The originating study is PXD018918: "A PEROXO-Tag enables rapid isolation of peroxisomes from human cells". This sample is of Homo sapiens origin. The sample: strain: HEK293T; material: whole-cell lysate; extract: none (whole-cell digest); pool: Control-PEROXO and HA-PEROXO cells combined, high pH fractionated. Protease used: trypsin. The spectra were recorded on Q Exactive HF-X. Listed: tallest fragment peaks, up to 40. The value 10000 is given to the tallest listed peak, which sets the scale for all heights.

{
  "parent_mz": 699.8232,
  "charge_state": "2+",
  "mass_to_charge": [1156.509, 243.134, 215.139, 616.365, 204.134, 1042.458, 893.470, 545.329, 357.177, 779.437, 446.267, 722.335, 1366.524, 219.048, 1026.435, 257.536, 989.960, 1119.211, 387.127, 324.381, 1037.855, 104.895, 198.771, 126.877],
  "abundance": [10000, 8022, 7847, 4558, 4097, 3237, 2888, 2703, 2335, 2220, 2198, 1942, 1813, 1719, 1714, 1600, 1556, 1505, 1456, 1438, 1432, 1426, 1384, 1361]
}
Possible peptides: {"IENC[+45.9877]NYAVELGK": "low", "LENC[+45.9877]NYAVELGK": "low"}
Measured neutral mass: 1397.632 Da
Marked peaks, taking the likeliest candidate: 1156.509 is y10; 243.134 is b2; 215.139 is a2; 616.365 is y6; 204.134 is y2; 1042.458 is y9; 893.470 is y8; 545.329 is y5; 357.177 is b3; 779.437 is y7